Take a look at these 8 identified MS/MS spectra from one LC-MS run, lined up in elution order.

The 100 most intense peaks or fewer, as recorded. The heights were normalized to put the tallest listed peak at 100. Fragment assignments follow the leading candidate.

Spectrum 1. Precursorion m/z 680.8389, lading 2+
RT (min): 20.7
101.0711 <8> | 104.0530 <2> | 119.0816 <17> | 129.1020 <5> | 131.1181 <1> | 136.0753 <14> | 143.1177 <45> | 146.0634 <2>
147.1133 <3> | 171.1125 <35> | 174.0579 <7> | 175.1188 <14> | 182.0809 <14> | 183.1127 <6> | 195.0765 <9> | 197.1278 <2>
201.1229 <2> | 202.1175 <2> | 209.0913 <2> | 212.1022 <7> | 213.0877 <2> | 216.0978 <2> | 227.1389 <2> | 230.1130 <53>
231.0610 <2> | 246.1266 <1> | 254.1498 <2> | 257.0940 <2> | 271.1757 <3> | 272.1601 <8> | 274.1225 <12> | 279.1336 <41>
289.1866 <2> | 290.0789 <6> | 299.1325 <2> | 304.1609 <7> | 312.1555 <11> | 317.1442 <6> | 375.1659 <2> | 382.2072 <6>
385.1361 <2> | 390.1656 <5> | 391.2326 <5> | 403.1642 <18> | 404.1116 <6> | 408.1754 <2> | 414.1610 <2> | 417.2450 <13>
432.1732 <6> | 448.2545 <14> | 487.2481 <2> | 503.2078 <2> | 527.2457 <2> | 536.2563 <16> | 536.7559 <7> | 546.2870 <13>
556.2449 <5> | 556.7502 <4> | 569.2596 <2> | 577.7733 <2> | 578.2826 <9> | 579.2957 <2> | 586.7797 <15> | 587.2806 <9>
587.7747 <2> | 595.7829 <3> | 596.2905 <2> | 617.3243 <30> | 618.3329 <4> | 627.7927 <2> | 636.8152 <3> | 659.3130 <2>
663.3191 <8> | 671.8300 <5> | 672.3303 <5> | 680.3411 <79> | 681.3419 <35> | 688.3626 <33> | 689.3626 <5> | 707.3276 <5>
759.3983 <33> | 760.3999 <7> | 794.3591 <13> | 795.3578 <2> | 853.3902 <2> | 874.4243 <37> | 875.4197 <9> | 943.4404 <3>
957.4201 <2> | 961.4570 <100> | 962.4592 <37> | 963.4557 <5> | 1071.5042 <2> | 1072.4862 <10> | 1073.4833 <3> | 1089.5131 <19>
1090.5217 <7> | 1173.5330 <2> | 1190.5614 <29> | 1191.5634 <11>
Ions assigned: y1 +R = 175.1188; y2 +E = 304.1609; y3 +L = 417.2450; y4 +E = 546.2870; y5 +A = 617.3243; y6 +A = 688.3626; y7 +A = 759.3983; y8 +D = 874.4243; y9 +S = 961.4570; y10 +Q = 1089.5131; y11 +T = 1190.5614; y11++ = 595.7829; b2 +AV = 171.1125; b3 +T = 272.1601; b5 +QS = 487.2481; y9-H2O = 943.4404; y10-H2O = 1071.5042; y10-NH3 = 1072.4862; y10-H2O++ = 536.2563; y11-NH3 = 1173.5330; y11-H2O++ = 586.7797; b3-H2O = 254.1498; b4-H2O = 382.2072; a2 = 143.1177; precursor-H2O++ = 671.8300; precursor-NH3++ = 672.3303; internal VT-H2O = 183.1127; internal VT = 201.1229; internal TQ-CO = 202.1175; internal TQ-H2O = 212.1022; internal QS = 216.0978; internal TQ = 230.1130; internal TQS-H2O = 299.1325; internal TQS = 317.1442; internal TQSD = 432.1732; Q immonium = 101.0711; y10-H2O++ M+1 = 536.7559; y11-H2O++ M+1 = 587.2806; y5 M+1 = 618.3329; y6 M+1 = 689.3626; y7 M+1 = 760.3999; y8 M+1 = 875.4197; y9 M+1 = 962.4592; y9 M+2 = 963.4557; y10-NH3 M+1 = 1073.4833; y10 M+1 = 1090.5217; y11 M+1 = 1191.5634
Putative peptide: AVTQSDAAAELER, probability 99%
Chemical formula: C55H93N17O23
Calculated mass: 1359.6630 Da
Explained intensity: 63%
Bonds covered: 11 of 12
Neutral mass: 1359.663 Da
Residues the ladder does not order: A1-V2

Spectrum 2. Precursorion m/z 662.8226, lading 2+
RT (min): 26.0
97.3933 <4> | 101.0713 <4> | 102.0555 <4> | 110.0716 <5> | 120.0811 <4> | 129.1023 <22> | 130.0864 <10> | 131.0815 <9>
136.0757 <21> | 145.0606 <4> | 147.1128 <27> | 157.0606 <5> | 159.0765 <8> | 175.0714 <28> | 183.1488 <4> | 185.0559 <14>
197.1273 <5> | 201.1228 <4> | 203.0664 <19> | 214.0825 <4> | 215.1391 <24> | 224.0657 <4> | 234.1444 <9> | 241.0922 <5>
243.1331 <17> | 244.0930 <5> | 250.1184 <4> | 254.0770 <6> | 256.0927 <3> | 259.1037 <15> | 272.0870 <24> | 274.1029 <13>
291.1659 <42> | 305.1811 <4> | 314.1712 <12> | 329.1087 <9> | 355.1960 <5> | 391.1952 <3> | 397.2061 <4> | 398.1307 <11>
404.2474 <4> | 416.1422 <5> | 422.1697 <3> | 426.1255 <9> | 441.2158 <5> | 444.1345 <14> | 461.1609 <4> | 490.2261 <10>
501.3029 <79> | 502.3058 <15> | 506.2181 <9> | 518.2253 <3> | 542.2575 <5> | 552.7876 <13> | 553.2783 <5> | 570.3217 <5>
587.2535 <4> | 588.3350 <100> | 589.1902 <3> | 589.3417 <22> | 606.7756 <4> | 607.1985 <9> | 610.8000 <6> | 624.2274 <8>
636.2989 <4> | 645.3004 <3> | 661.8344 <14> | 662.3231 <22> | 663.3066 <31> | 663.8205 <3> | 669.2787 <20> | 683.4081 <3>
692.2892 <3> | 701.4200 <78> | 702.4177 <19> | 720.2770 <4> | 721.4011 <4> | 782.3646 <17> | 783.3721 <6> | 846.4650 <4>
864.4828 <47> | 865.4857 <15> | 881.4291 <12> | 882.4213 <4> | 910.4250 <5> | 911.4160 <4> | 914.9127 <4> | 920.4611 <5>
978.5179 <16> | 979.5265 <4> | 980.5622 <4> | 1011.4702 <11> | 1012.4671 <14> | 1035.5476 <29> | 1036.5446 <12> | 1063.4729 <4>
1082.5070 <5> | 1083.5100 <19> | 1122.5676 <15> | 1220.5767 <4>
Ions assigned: y1 +K = 147.1128; y2 +S = 234.1444; y3 +G = 291.1659; y4 +I = 404.2474; y5 +P = 501.3029; y6 +S = 588.3350; y7 +L = 701.4200; y8 +Y = 864.4828; y9 +N = 978.5179; y10 +G = 1035.5476; b2 +DS = 203.0664; b5 +SGN = 461.1609; b6 +Y = 624.2274; y1-H2O = 129.1023; y1-NH3 = 130.0864; y6-H2O = 570.3217; y7-H2O = 683.4081; y8-H2O = 846.4650; y11-H2O++ = 552.7876; y11-NH3++ = 553.2783; b2-H2O = 185.0559; b3-H2O = 272.0870; b4-H2O = 329.1087; b5-NH3 = 444.1345; b6-NH3 = 607.1985; b7-NH3 = 720.2770; a2 = 175.0714; internal SG = 145.0606; internal LS = 201.1228; internal SGN-H2O = 241.0922; internal SGN = 259.1037; internal SPIG = 355.1960; internal SGNY = 422.1697; Y immonium = 136.0757; y5 M+1 = 502.3058; y6 M+1 = 589.3417; y7 M+1 = 702.4177; y8 M+1 = 865.4857; y9 M+1 = 979.5265; y10 M+1 = 1036.5446
Putative peptide: DSSGNYLSPIGSK, probability 99%
Chemical formula: C56H89N15O22
Calculated mass: 1323.6307 Da
Explained intensity: 62%
Bonds covered: 11 of 12
Neutral mass: 1323.631 Da
Residues the ladder does not order: D1-S2
Probable co-eluting peptide: ELATQIYDESR, 2+, precursor 662.82. Ions: b2 = 243.1331; b3 = 314.1712; y3 = 391.1952; y4 = 506.2181; y5 = 669.2787; y6 = 782.3646; y7 = 910.4250; y8 = 1011.4702; y9 = 1082.5070

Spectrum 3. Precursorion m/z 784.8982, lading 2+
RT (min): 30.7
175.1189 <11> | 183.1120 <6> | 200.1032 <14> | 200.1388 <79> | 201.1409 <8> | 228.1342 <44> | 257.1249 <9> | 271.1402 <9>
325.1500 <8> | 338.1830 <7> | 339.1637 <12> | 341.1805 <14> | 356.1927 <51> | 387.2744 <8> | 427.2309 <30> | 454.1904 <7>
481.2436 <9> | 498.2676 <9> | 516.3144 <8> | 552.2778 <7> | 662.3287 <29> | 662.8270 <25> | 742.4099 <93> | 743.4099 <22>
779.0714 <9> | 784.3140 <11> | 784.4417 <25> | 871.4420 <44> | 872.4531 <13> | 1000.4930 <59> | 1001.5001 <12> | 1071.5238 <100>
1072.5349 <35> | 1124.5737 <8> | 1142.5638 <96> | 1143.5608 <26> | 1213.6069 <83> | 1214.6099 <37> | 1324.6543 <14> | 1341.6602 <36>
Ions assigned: y1 +R = 175.1189; y3 +LV = 387.2744; y4 +E = 516.3144; y6 +PE = 742.4099; y8 +EE = 1000.4930; y9 +A = 1071.5238; y10 +A = 1142.5638; y11 +A = 1213.6069; y12 +Q = 1341.6602; b2 +NI = 228.1342; b3 +Q = 356.1927; b4 +A = 427.2309; b5 +A = 498.2676; y12-H2O++ = 662.3287; b3-H2O = 338.1830; b3-NH3 = 339.1637; b5-NH3 = 481.2436; b6-NH3 = 552.2778; a2 = 200.1388; internal QA = 200.1032; internal QAA = 271.1402; a2 M+1 = 201.1409; y12-H2O++ M+1 = 662.8270; y6 M+1 = 743.4099; y8 M+1 = 1001.5001; y9 M+1 = 1072.5349; y10 M+1 = 1143.5608; y11 M+1 = 1214.6099
Putative peptide: NIQAAAEEPEELVR, probability 99%
Chemical formula: C66H109N19O25
Calculated mass: 1567.7842 Da
Explained intensity: 85%
Bonds covered: 9 of 13
Neutral mass: 1567.782 Da
Residues the ladder does not order: N1-I2, P9-E10, L12-V13

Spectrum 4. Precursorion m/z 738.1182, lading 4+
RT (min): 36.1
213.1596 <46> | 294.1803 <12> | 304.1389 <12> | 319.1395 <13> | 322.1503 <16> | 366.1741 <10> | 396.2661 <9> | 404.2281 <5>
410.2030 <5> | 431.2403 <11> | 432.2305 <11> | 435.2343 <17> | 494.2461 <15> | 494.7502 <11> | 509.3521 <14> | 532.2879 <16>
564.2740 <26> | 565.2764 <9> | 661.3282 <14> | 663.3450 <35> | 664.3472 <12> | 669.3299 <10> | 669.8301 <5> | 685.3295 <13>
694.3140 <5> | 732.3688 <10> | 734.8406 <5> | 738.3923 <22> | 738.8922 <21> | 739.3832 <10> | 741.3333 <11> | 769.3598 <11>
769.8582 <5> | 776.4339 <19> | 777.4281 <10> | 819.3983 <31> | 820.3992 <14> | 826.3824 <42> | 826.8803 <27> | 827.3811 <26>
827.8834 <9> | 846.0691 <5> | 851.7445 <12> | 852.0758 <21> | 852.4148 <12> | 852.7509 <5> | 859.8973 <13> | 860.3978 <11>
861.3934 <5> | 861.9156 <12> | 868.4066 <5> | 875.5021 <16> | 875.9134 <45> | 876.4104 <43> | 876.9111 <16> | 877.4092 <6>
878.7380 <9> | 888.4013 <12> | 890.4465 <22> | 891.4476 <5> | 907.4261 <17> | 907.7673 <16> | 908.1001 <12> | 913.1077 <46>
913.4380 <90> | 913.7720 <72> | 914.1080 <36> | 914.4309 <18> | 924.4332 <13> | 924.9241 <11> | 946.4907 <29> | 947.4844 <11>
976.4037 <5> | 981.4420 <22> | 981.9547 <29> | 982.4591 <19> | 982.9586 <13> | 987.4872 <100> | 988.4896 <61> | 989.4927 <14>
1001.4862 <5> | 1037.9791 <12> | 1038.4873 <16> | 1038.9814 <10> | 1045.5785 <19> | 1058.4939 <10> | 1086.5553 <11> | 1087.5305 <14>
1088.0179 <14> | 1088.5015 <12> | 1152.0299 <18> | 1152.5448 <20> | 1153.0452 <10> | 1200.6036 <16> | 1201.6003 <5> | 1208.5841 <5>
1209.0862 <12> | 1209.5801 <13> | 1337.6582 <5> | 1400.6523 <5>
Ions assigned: y2 +FK = 294.1803; y3 +H = 431.2403; y4 +T = 532.2879; y5 +E = 661.3282; y6 +A = 732.3688; y7 +S = 819.3983; y7++ = 410.2030; y8 +A = 890.4465; y9 +P = 987.4872; y9++ = 494.2461; y10 +V = 1086.5553; y11 +N = 1200.6036; y12 +H = 1337.6582; y12++ = 669.3299; y13++ +M = 734.8406; y15++ +SY = 859.8973; y16++ +E = 924.4332; y17++ +N = 981.4420; y18++ +I = 1037.9791; y19++ +V = 1087.5305; y20++ +E = 1152.0299; y21++ +L = 1208.5841; y22+++ +H = 851.7445; y24+++ +PS = 913.1077; b2 +LV = 213.1596; b7 = 776.4339; b8 +V = 875.5021; internal PSH-H2O = 304.1389; internal PSH = 322.1503; internal PSHL = 435.2343; internal PSHLE = 564.2740; internal PSHLEV = 663.3450; y9++ M+1 = 494.7502; internal PSHLE M+1 = 565.2764; internal PSHLEV M+1 = 664.3472; y12++ M+1 = 669.8301; y7 M+1 = 820.3992; y22+++ M+1 = 852.0758; y22+++ M+2 = 852.4148; y22+++ M+3 = 852.7509; y15++ M+1 = 860.3978; y8 M+1 = 891.4476; y24+++ M+1 = 913.4380; y24+++ M+2 = 913.7720; y24+++ M+3 = 914.1080; y9 M+1 = 988.4896; y9 M+2 = 989.4927; y18++ M+1 = 1038.4873; y18++ M+2 = 1038.9814; y11 M+1 = 1201.6003; y21++ M+1 = 1209.0862; y21++ M+2 = 1209.5801
Putative peptide: LVPSHLEVINESYMHNVPASAETHFK, probability 99%
Chemical formula: C132H201N35O40S
Calculated mass: 2948.4491 Da
Explained intensity: 60%
Bonds covered: 21 of 25
Neutral mass: 2948.444 Da
Residues the ladder does not order: L1-V2, P3-S4, S12-Y13, F25-K26

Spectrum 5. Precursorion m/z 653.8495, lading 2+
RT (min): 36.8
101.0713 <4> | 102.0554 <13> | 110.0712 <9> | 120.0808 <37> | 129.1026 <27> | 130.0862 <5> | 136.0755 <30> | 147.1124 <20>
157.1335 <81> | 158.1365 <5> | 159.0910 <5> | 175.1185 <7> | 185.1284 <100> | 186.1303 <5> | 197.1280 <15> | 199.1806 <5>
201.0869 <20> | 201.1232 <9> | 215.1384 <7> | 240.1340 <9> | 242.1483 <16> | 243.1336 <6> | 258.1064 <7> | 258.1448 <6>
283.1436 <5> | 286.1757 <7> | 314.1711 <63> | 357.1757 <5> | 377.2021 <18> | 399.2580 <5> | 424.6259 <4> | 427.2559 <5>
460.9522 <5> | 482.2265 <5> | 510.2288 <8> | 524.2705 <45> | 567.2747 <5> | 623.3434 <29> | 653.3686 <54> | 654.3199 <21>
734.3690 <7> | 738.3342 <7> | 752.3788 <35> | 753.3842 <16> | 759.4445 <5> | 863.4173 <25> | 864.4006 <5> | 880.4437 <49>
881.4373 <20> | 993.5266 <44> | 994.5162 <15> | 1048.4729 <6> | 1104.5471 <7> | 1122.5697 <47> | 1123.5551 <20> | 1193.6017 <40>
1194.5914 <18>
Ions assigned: y1 +K = 147.1124; y3 +TE = 377.2021; y4 +F = 524.2705; y5 +V = 623.3434; y6 +E = 752.3788; y7 +Q = 880.4437; y8 +L = 993.5266; y9 +E = 1122.5697; y10 +A = 1193.6017; b2 +IA = 185.1284; b3 +E = 314.1711; b4 +L = 427.2559; y1-H2O = 129.1026; y1-NH3 = 130.0862; y2-H2O = 258.1448; y6-H2O = 734.3690; y7-NH3 = 863.4173; y9-H2O = 1104.5471; a2 = 157.1335; a3 = 286.1757; a4 = 399.2580; internal AE = 201.0869; internal EL-CO = 215.1384; internal LQ = 242.1483; internal EL = 243.1336; internal QE = 258.1064; internal QEV = 357.1757; Q immonium = 101.0713; E immonium = 102.0554; F immonium = 120.0808; a2 M+1 = 158.1365; b2 M+1 = 186.1303; y6 M+1 = 753.3842
Putative peptide: IAELQEVFTEK, probability 99%
Chemical formula: C59H95N13O20
Calculated mass: 1305.6816 Da
Explained intensity: 73%
Bonds covered: 9 of 10
Neutral mass: 1305.684 Da
Residues the ladder does not order: T9-E10

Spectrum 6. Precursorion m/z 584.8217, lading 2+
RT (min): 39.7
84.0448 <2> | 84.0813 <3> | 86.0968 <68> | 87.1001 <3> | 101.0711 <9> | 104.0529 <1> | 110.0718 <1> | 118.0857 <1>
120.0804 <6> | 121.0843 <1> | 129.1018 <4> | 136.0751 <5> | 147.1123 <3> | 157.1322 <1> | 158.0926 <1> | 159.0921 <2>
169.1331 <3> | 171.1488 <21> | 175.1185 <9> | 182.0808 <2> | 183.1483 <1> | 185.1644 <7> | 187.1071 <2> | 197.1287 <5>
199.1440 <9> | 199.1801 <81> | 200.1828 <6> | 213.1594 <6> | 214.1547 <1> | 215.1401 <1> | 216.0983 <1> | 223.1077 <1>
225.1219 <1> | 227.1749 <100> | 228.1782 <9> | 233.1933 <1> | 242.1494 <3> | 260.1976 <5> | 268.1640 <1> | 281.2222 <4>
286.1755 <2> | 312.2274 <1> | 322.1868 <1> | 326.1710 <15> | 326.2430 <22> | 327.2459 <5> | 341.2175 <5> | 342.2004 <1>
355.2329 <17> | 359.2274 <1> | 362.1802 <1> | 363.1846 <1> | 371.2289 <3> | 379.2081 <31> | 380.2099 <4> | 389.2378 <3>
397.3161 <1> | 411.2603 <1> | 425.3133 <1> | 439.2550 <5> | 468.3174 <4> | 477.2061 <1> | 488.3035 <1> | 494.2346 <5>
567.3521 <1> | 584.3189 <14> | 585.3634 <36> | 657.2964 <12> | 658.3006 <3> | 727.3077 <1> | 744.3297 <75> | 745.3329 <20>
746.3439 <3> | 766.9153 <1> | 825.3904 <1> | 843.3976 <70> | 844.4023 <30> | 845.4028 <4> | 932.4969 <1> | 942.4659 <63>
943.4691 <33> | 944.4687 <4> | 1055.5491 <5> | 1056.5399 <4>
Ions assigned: y1 +R = 175.1185; y2 +F = 322.1868; y3 +G = 379.2081; y4 +D = 494.2346; y5 +Y = 657.2964; y6 +S = 744.3297; y7 +V = 843.3976; y8 +V = 942.4659; y9 +L = 1055.5491; b2 +LL = 227.1749; b3 +V = 326.2430; b4 +V = 425.3133; y1-NH3 = 158.0926; y3-NH3 = 362.1802; y4-NH3 = 477.2061; y6-NH3 = 727.3077; y7-H2O = 825.3904; a2 = 199.1801; a4 = 397.3161; internal VV-CO = 171.1488; internal LV-CO = 185.1644; internal VS = 187.1071; internal VV = 199.1440; internal LV = 213.1594; internal VVS-H2O = 268.1640; internal VVS = 286.1755; internal LVV = 312.2274; L/I immonium = 86.0968; F immonium = 120.0804; Y immonium = 136.0751; L/I immonium M+1 = 87.1001; F immonium M+1 = 121.0843; a2 M+1 = 200.1828; b2 M+1 = 228.1782; b3 M+1 = 327.2459; y3 M+1 = 380.2099; y5 M+1 = 658.3006; y6 M+1 = 745.3329; y7 M+1 = 844.4023; y7 M+2 = 845.4028; y8 M+1 = 943.4691; y8 M+2 = 944.4687
Putative peptide: LLVVSYDGFR, probability 99%
Chemical formula: C55H85N13O15
Calculated mass: 1167.6288 Da
Explained intensity: 81%
Bonds covered: 9 of 9
Neutral mass: 1167.629 Da
Residues the ladder does not order: none

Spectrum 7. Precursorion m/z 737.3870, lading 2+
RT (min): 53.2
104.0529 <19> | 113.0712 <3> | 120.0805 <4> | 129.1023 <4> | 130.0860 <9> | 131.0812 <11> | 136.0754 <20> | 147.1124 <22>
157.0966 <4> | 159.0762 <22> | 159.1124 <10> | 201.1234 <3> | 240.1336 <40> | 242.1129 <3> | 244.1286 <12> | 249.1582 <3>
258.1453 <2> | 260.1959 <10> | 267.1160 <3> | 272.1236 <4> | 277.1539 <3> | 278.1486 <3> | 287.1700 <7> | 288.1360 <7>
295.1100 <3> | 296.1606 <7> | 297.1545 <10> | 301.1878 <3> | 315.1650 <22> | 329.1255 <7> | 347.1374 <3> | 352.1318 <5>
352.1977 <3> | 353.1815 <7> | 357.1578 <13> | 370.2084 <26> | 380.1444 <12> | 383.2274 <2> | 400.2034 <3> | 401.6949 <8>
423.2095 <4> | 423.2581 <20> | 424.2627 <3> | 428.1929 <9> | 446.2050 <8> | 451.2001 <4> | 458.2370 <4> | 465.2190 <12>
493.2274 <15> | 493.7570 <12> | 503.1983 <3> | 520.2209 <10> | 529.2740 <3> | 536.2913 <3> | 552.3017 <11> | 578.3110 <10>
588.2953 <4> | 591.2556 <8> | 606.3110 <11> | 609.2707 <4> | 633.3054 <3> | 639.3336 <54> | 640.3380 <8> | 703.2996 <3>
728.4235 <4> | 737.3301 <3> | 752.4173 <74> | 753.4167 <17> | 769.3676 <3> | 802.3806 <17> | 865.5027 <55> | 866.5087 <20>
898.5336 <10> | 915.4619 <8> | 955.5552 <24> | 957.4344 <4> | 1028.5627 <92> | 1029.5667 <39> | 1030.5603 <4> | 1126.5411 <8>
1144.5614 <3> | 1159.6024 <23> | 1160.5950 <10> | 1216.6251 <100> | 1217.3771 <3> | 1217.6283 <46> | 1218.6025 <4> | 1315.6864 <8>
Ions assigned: y1 +K = 147.1124; y2 +I = 260.1959; y3 +Y = 423.2581; y4 +E = 552.3017; y5 +S = 639.3336; y6 +L = 752.4173; y7 +I = 865.5027; y8 +Y = 1028.5627; y9 +M = 1159.6024; y10 +G = 1216.6251; y11 +V = 1315.6864; b2 +AS = 159.0762; b3 +V = 258.1453; b4 +G = 315.1650; b5 +M = 446.2050; b6 +Y = 609.2707; y1-H2O = 129.1023; y1-NH3 = 130.0860; b3-H2O = 240.1336; b4-H2O = 297.1545; b5-H2O = 428.1929; b6-H2O = 591.2556; a2 = 131.0812; a4 = 287.1700; internal VG = 157.0966; internal LS = 201.1234; internal SVG = 244.1286; internal YI-CO = 249.1582; internal MY-CO = 267.1160; internal YI = 277.1539; internal VGM = 288.1360; internal MY = 295.1100; internal GMY = 352.1318; internal SEY = 380.1444; internal VGMY = 451.2001; internal GMYI = 465.2190; internal LSEY = 493.2274; M immonium = 104.0529; Y immonium = 136.0754; y3 M+1 = 424.2627; y5 M+1 = 640.3380; y6 M+1 = 753.4167; y7 M+1 = 866.5087; y8 M+1 = 1029.5667; y10 M+1 = 1217.6283
Putative peptide: ASVGMYILSEYIK, probability 99%
Chemical formula: C68H108N14O20S
Calculated mass: 1472.7585 Da
Explained intensity: 76%
Bonds covered: 11 of 12
Neutral mass: 1472.759 Da
Residues the ladder does not order: A1-S2

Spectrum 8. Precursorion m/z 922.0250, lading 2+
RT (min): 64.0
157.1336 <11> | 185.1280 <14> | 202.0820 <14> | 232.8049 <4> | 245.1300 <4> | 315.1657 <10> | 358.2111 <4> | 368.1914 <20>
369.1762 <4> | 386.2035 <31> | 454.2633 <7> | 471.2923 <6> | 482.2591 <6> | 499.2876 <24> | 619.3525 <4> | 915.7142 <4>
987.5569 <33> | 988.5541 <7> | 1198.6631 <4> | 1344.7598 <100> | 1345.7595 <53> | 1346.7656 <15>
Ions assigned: y5 = 619.3525; y9 = 987.5569; y12 +PFL = 1344.7598; b2 +AI = 185.1280; b4 +SN = 386.2035; b5 +I = 499.2876; b4-H2O = 368.1914; b4-NH3 = 369.1762; b5-NH3 = 482.2591; a2 = 157.1336; a4 = 358.2111; a5 = 471.2923; internal SN = 202.0820; internal PF = 245.1300; internal ISN = 315.1657; y9 M+1 = 988.5541; y12 M+1 = 1345.7595; y12 M+2 = 1346.7656
Putative peptide: AISNIPFLPATVLMLDK, probability 90%
Chemical formula: C86H143N19O23S
Calculated mass: 1842.0325 Da
Explained intensity: 95%
Bonds covered: 5 of 16
Neutral mass: 1842.035 Da
Residues the ladder does not order: A1-I2, S3-N4, P6-L8, P9-V12, L13-K17

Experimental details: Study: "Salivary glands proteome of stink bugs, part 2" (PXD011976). Taxon: Nezara viridula. Digestion enzyme: trypsin. Acquisition was done on Q Exactive Plus.